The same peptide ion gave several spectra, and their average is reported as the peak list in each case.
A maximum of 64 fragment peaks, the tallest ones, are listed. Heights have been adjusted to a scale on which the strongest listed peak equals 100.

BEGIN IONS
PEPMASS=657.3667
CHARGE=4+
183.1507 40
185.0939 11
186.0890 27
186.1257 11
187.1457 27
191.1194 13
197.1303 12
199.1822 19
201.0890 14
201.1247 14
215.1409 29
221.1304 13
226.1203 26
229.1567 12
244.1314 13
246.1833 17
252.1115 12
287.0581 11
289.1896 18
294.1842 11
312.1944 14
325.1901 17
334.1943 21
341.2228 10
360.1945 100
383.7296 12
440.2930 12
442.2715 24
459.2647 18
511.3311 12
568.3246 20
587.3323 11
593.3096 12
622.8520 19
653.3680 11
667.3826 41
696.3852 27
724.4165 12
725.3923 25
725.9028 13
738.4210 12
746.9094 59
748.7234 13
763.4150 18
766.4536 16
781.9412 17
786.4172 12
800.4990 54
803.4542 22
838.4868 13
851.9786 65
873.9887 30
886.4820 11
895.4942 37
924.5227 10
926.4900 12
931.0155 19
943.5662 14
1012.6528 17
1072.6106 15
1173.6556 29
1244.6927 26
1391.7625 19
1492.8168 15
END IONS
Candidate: AEKLPQVASPLTFATEEEIRAVVK
ID confidence: 0.99
Modifications: none
Molecular formula: C118H196N30O37
Calculated mass: 2625.4378 Da
Backbone bonds with an ion: 14 of 23
Species: Escherichia coli
Identified fragments: y(15)^2+ = 851.9786; y(13)^2+ = 746.9094; b(6) = 667.3826; y(16)^2+ = 895.4942; LT internal = 215.1409; y(10) = 1173.6556; LT-CO internal = 187.1457; y(12)^2+ = 696.3852; y(11) = 1244.6927; PQ internal = 226.1203; b(4) = 442.2715; y(14)^2+ = 803.4542; b(6)^2+ = 334.1943; y(15)^3+ = 568.3246; y(11)^2+ = 622.8520; y(12) = 1391.7625; y(17)^2+ = 931.0155; PLTF internal = 459.2647; b(6)-H2O^2+ = 325.1901; y(2) = 246.1833; b(7) = 766.4536; y(9) = 1072.6106; y(13) = 1492.8168; b(2) = 201.0890; PLT internal = 312.1944; y(8) = 943.5662; b(7)^2+ = 383.7296; LT-H2O internal = 197.1303; y(10)^2+ = 587.3323; y(16)-H2O^2+ = 886.4820; SP internal = 185.0939; PLT-H2O internal = 294.1842; b(9) = 924.5227

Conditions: In terms of species, the sample is from Escherichia coli. Tandem mass spectra were obtained by HCD.